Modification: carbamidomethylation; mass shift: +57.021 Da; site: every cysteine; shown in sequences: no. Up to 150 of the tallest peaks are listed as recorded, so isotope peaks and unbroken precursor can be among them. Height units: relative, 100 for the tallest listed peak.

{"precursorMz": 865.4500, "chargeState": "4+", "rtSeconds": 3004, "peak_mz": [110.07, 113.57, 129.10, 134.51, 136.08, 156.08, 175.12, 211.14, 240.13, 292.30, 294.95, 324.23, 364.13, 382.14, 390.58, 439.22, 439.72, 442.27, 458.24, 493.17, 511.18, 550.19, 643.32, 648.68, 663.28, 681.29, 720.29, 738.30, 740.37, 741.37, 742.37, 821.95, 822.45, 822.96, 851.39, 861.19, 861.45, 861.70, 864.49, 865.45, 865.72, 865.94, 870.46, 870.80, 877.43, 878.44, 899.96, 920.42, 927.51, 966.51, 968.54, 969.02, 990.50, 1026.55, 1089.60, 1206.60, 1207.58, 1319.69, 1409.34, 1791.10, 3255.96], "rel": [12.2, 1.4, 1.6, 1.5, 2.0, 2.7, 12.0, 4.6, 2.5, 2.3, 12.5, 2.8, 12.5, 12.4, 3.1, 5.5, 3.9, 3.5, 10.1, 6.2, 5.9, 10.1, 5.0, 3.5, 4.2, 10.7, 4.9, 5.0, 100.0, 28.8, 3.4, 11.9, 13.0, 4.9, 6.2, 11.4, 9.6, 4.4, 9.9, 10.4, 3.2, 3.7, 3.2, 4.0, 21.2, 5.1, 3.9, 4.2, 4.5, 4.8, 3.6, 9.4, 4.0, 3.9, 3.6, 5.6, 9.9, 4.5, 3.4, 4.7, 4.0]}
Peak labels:
- 175.12: y1 +R
- 458.24: y4 +PAD
- 643.32: y6 +GQ
- 740.37: y7 +P
- 877.43: y8 +H
- 439.22: y8^2
- 1206.60: y11 +SEI
- 1319.69: y12 +I
- 821.95: y15^2 +PIL
- 1026.55: y30^3
- 382.14: b3 +EDH
- 511.18: b4 +E
- 681.29: b6 +GL
- 738.30: b7 +G
- 851.39: b8 +I
- 861.45: b25^3
- 364.13: b3-H2O
- 493.17: b4-H2O
- 550.19: b5-H2O
- 663.28: b6-H2O
- 720.29: b7-H2O
- 920.42: b9-H2O
- 861.19: precursor-NH3^4
- 865.45: precursor^4
- 211.14: PI internal
- 324.23: PIL internal
- 110.07: imm H
- 439.72: y8^2 M+1
- 741.37: y7 M+1
- 742.37: y7 M+2
- 822.45: y15^2 M+1
- 822.96: y15^2 M+2
Putative peptide: EDHEGLGISITGGKEHGVPILISEIHPGQPADR
Match probability: 90%
Modifications: none | Formula: C150H240N44O50 | Precursor error: +3.4 ppm | Matched intensity: 74% | Backbone bonds with an ion: 13 of 32 | Taxon: Homo sapiens | Residues whose order the peaks leave open: E1-H3, G5-L6, S9-V18, P19-L21, S23-I25, G28-Q29, P30-D32

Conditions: The biological source of the sample is Homo sapiens. Proteins were cut into peptides with trypsin. Tandem mass spectra were obtained by HCD.